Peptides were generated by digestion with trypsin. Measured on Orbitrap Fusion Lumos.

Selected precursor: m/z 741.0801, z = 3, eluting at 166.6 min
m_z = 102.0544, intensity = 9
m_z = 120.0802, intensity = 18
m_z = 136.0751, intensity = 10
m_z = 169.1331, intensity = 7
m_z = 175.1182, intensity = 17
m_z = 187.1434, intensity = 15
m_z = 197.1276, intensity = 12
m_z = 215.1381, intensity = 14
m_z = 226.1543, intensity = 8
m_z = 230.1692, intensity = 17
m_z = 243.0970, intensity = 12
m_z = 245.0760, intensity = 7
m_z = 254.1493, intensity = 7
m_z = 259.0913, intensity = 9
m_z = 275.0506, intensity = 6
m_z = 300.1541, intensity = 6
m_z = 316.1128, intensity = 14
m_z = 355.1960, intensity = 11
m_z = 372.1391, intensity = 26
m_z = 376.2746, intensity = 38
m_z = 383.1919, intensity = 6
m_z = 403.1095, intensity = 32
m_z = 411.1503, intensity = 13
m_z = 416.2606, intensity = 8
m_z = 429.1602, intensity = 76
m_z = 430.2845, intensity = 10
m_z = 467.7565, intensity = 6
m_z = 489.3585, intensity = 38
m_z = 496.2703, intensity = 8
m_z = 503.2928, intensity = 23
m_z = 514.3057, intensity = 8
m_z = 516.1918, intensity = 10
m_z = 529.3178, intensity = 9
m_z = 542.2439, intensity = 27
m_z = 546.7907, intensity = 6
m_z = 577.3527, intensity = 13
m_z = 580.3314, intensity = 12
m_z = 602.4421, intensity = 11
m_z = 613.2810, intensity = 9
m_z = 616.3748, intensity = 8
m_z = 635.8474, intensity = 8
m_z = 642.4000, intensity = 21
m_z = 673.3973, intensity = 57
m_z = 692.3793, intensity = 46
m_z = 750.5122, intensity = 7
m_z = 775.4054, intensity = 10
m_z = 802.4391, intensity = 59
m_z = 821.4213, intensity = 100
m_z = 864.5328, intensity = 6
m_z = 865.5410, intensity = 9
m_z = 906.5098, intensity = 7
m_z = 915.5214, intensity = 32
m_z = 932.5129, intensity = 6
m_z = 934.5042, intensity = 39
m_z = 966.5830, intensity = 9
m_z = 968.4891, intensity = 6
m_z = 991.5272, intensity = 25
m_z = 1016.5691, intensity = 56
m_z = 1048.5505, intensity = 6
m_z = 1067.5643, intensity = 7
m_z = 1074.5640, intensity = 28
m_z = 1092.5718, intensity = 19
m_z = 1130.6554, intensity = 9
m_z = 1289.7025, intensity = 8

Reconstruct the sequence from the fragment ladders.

The precursor sits at m/z 741.0801 with charge 3+, so the neutral mass is 2220.218 Da.

y ladder, read from the C-terminal end, beginning with water plus a proton (19.018):
y1 175.1182: +156.1004 = R
y3 416.2606: +241.1424 = a gap that may be L/I + Q (this step gives no order)
y4 503.2928: +87.0322 = S
y5 616.3748: +113.0820 = L/I
y6 673.3973: +57.0225 = G
y7 802.4391: +129.0418 = E
y8 915.5214: +113.0823 = L/I
y9 1016.5691: +101.0477 = T
The last y ion falls 1204.66 short of MH+, which corresponds to residues left unassigned

b series, N-terminal residue first, counted from a proton (1.007):
b2 430.2845: +429.2772 = a gap that may be L/I + S, or T + V, after taking off the terminal +229.16 (this step gives no order)
b3 577.3527: +147.0682 = F
b4 692.3793: +115.0266 = D
b5 821.4213: +129.0420 = E
b6 934.5042: +113.0829 = L/I
b7 991.5272: +57.0230 = G
b8 1092.5718: +101.0446 = T

The complement of y 1016.5691 lies 113.09 from b 1092.5718: L/I

That gives [gap 429.2772]FDELGTLTLEGLS[gap 241.1424]R; these steps do not settle the rest. L is written for L/I.

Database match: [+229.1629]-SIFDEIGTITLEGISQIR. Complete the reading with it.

429.2772: [+229.1629]-SI, 429.279 by calculation
241.1424: QI, 241.143 by calculation
Peptide mass: 2220.220 Da (calculated).

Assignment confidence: very high, 99%
Ion assignments: y1 at 175.1182; y3 at 416.2606; y4 at 503.2928; y5 at 616.3748; y6 at 673.3973; y7 at 802.4391; y8 at 915.5214; y9 at 1016.5691; b2 at 430.2845; b3 at 577.3527; b4 at 692.3793; b5 at 821.4213; b6 at 934.5042; b7 at 991.5272; b8 at 1092.5718; y12-NH3^2 at 635.8474; b8-H2O at 1074.5640; a6 at 906.5098; internal TI-CO at 187.1434; internal TI-H2O at 197.1276; internal TI at 215.1381; internal DE at 245.0760; internal EIG at 300.1541; imm(E) at 102.0544; imm(F) at 120.0802; whole tag at 230.1692